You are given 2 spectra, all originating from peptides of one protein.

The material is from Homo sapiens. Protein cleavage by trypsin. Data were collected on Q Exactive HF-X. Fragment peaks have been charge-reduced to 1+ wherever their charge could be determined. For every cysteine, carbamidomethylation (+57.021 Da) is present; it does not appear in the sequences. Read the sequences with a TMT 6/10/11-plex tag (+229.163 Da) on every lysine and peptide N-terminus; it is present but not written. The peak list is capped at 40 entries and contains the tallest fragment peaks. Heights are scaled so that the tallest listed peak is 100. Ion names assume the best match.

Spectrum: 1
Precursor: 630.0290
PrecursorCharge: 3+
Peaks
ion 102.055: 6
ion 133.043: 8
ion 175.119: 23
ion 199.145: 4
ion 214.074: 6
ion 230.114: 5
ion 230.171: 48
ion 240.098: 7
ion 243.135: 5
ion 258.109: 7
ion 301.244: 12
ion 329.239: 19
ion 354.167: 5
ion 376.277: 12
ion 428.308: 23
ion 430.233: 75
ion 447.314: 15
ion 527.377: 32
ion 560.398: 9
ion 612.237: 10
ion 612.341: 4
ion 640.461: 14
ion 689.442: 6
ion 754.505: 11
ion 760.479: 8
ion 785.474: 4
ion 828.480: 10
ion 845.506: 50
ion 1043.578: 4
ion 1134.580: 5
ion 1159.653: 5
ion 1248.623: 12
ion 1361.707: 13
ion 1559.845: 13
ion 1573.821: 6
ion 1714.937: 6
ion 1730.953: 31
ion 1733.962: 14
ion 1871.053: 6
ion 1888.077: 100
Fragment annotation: y1 +R = 175.119, y5 = 845.506, y7 +CE = 1134.580, y8 +N = 1248.623, y9 +L = 1361.707, y11 +VV = 1559.845, b1 +V = 329.239, b2 +V = 428.308, b3 +V = 527.377, b4 +L = 640.461, b5 +N = 754.505, b7 +CE = 1043.578, y5-NH3 = 828.480, a1 = 301.244, p = 1888.077, immonium E = 102.055, immonium C(cam) = 133.043, intact tag = 230.171
Likeliest peptide: VVVLNCEPSKER (99%)

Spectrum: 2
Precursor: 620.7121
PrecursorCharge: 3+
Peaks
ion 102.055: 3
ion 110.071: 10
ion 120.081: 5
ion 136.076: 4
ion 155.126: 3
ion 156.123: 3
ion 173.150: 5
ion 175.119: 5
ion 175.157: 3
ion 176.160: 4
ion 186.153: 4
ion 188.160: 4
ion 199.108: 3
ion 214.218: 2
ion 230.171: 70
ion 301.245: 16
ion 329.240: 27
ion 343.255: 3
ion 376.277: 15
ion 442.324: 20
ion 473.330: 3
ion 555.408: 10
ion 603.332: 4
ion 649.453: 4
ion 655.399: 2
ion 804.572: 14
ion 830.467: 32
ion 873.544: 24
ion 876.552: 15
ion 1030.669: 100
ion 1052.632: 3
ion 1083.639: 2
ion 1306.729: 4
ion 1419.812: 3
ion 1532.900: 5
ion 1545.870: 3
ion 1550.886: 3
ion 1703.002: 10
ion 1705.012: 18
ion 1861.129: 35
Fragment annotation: y1 +K = 376.277, y3 +AK = 804.572, y5 +PE = 1030.669, b1 +V = 329.240, b2 +L = 442.324, b3 +L = 555.408, b5 +CD = 830.467, a1 = 301.245, internal PEAK = 655.399, immonium E = 102.055, intact tag = 230.171
Likeliest peptide: VLLCDPEAKK (99%)

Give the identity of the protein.
Protein RRP5 homolog (PDCD11, Q14690).